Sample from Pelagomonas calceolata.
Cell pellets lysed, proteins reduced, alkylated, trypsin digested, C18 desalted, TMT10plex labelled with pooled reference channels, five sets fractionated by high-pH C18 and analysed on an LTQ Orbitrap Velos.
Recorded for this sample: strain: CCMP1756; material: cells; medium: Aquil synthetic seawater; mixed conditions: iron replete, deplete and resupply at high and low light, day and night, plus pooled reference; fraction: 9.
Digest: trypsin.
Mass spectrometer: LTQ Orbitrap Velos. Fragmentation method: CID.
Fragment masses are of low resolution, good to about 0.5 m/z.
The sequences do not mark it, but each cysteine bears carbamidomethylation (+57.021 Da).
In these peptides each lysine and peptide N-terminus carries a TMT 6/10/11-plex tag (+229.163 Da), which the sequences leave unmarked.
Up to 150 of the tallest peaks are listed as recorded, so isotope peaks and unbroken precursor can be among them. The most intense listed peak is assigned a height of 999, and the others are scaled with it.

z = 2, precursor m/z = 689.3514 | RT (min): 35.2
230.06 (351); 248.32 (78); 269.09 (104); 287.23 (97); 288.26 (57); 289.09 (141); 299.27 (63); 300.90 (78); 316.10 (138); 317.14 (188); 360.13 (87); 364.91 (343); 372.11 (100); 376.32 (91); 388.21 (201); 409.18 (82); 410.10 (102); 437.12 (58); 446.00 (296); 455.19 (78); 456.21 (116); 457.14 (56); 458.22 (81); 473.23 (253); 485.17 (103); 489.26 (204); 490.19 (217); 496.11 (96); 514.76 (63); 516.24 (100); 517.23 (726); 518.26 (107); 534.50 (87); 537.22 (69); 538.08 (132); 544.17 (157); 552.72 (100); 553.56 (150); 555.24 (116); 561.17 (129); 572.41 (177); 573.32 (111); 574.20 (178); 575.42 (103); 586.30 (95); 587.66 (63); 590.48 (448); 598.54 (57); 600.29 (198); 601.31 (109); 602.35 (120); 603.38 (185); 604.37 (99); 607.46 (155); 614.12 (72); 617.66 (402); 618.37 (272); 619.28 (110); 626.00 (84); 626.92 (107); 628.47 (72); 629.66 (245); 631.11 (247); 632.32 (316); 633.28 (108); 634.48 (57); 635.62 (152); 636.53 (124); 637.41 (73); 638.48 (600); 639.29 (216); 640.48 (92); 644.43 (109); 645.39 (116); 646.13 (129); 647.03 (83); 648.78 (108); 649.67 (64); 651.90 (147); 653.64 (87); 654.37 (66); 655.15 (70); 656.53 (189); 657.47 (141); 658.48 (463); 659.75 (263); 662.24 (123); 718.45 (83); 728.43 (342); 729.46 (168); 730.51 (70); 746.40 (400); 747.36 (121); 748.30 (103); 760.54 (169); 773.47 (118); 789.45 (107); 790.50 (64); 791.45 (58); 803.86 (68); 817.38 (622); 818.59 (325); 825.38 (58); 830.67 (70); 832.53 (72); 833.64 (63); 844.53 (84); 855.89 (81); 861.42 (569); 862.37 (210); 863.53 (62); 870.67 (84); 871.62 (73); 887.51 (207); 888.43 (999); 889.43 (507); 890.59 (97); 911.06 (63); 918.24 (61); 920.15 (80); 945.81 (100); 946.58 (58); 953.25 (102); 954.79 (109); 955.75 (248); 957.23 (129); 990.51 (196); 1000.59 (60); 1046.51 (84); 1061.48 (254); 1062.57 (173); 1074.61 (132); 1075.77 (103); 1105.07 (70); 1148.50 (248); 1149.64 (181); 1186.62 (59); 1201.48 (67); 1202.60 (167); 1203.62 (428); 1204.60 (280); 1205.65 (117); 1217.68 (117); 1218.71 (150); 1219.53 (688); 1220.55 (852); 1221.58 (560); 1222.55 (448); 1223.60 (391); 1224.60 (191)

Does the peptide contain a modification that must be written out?
Modifications to report: none.

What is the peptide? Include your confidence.
- SAETQAAWER [near certain]

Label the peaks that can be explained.
317.14: b1 | 388.21: b2 | 473.23: y3-NH3 | 489.26: a3 | 490.19: y3 | 517.23: b3 | 518.26: b3 isotope | 600.29: b4-H2O | 618.37: b4 | 619.28: b4 isotope | 632.32: y5 | 633.28: y5 isotope | 728.43: b5-H2O | 729.46: b5-H2O isotope | 746.40: b5 | 747.36: b5 isotope | 817.38: b6 | 861.42: y7 | 862.37: y7 isotope | 888.43: b7 | 889.43: b7 isotope | 990.51: y8 | 1061.48: y9 | 1062.57: y9 isotope | 1074.61: b8 | 1075.77: b8 isotope | 1186.62: b9-NH3 | 1203.62: b9 | 1204.60: b9 isotope

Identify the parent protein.
PUB domain-containing protein (PCAL00307_LOCUS8700, A0A7S3ZT94), residues 177 to 186.

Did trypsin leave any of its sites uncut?
None.